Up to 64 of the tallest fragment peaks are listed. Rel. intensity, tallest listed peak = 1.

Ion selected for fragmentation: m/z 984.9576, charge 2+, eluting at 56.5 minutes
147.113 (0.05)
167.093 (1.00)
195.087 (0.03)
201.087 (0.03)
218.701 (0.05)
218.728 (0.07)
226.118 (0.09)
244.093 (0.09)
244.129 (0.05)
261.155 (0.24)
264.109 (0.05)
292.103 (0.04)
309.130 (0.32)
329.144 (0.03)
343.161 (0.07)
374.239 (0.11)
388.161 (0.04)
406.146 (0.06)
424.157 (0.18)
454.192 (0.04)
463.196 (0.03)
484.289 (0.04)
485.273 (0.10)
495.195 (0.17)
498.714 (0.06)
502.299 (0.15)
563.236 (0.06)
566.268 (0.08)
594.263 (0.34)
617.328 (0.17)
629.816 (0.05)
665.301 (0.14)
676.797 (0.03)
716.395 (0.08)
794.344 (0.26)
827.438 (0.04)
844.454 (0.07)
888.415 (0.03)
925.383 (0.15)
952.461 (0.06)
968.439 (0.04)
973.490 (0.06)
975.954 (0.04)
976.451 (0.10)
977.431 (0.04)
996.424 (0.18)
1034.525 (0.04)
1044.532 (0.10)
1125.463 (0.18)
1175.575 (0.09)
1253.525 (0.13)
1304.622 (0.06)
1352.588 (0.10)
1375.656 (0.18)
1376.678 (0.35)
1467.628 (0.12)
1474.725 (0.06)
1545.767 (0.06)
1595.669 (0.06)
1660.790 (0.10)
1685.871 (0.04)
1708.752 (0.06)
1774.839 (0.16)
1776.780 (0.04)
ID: H[Carbamidomethyl]NDAVAEMAEQVDQLNK (confidence 85%) or another sequence or form (confidence 15%)
PTMs: carbamidomethylation on H1 | Elemental formula: C80H129N25O31S | Precursor mass error: -0.0 ppm | Intensity explained: 86% | Observed mass: 1967.901 Da | Residues the ladder does not order: none
Peaks accounted for: 147.113 = y1; 167.093 = a1; 201.087 = internal AE; 244.093 = internal DQ; 244.129 = y2-NH3; 261.155 = y2; 292.103 = b2-NH3; 309.130 = b2; 329.144 = internal AEQ; 343.161 = internal QVD; 374.239 = y3; 406.146 = b3-H2O; 424.157 = b3; 454.192 = b8-H2O^2; 463.196 = b8^2; 484.289 = y4-H2O; 485.273 = y4-NH3; 495.195 = b4; 498.714 = b9^2; 502.299 = y4; 563.236 = b10^2; 566.268 = a5; 594.263 = b5; 617.328 = y5; 665.301 = b6; 676.797 = b12^2; 716.395 = y6; 794.344 = b7; 827.438 = y7-NH3; 844.454 = y7; 925.383 = b8; 973.490 = y8; 975.954 = parent-H2O^2; 976.451 = parent-NH3^2; 996.424 = b9; 1044.532 = y9; 1125.463 = b10; 1175.575 = y10; 1253.525 = b11; 1304.622 = y11; 1352.588 = b12; 1375.656 = y12; 1467.628 = b13; 1474.725 = y13; 1545.767 = y14; 1595.669 = b14; 1660.790 = y15; 1708.752 = b15; 1774.839 = y16

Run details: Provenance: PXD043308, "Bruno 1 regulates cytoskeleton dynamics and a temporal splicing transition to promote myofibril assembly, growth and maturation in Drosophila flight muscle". Sample source (organism): Drosophila melanogaster. Sample conditions: material: flight muscle. Digested with trypsin. MS2 spectra: HCD, acquired on Q Exactive HF.